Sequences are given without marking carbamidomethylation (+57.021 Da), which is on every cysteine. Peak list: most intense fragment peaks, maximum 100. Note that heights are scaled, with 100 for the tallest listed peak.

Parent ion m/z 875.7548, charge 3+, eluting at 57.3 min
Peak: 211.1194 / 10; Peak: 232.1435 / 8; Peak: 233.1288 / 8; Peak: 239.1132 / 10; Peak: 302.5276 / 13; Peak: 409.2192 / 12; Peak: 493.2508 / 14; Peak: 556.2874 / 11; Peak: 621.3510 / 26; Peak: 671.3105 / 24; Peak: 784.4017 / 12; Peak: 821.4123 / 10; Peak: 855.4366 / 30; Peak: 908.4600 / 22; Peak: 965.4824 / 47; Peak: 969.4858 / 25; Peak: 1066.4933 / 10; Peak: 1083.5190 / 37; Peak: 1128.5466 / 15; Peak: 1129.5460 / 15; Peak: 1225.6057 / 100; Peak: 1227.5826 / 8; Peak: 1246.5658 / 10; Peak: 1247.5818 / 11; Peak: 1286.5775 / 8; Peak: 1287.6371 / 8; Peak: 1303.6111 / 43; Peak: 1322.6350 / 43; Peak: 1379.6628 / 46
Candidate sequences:
  GITHFDLANNYGPPYGSAEKNFGR (confidence 99%)
PTMs: none
Cleavages seen: 17 of 23
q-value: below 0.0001
Protein match: L-glyceraldehyde 3-phosphate reductase (mgrA, A0AAJ5SLN0)
Fragment matches: 211.1194: internal TH-CO; 232.1435: y2; 239.1132: internal TH; 409.2192: b4; 493.2508: y4; 556.2874: b5; 621.3510: y5; 671.3105: b6; 784.4017: b7; 821.4123: y7; 855.4366: b8; 908.4600: y8; 965.4824: y9; 969.4858: b9; 1066.4933: b10-NH3; 1083.5190: b10; 1128.5466: y10; 1129.5460: y10 13C; 1225.6057: y11; 1246.5658: b11; 1286.5775: b12-NH3; 1303.6111: b12; 1322.6350: y12; 1379.6628: y13

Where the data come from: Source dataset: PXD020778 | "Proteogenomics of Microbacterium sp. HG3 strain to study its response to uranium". The sample under study is from Microbacterium sp. The sample: strain: HG3. Digestion was done with trypsin. Instrument used: Q Exactive HF.